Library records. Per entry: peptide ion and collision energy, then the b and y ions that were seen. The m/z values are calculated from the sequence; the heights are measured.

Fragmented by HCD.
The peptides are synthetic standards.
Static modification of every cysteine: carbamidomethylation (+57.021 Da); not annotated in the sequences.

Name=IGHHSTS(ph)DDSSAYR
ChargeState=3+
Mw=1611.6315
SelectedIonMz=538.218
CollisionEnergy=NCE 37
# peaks
171.113;8% (b2)
175.119;28% (y1)
308.172;12% (b3)
338.182;29% (y2)
409.219;54% (y3)
496.251;100% (y4)
532.263;10% (b5)
583.283;76% (y5)
653.241;3% (y11++)
698.310;36% (y6)
813.337;11% (y7)
$$$$

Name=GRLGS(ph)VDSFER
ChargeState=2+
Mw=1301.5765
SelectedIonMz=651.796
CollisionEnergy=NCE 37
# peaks
175.119;76% (y1)
214.130;17% (b2)
304.162;5% (y2)
384.235;7% (b4)
451.230;9% (y3)
538.262;100% (y4)
653.289;19% (y5)
752.357;11% (y6)
$$$$

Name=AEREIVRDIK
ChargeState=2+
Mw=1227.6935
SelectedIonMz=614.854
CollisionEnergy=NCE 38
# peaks
147.113;45% (y1)
201.087;20% (b2)
260.197;28% (y2)
357.188;16% (b3)
375.224;4% (y3)
427.746;13% (b7++)
485.259;100% (b8++)
514.814;26% (y8++)
531.325;7% (y4)
541.801;7% (b9++)
579.336;4% (y9++)
599.315;9% (b5)
630.393;7% (y5)
698.383;16% (b6)
743.477;14% (y6)
872.520;21% (y7)
$$$$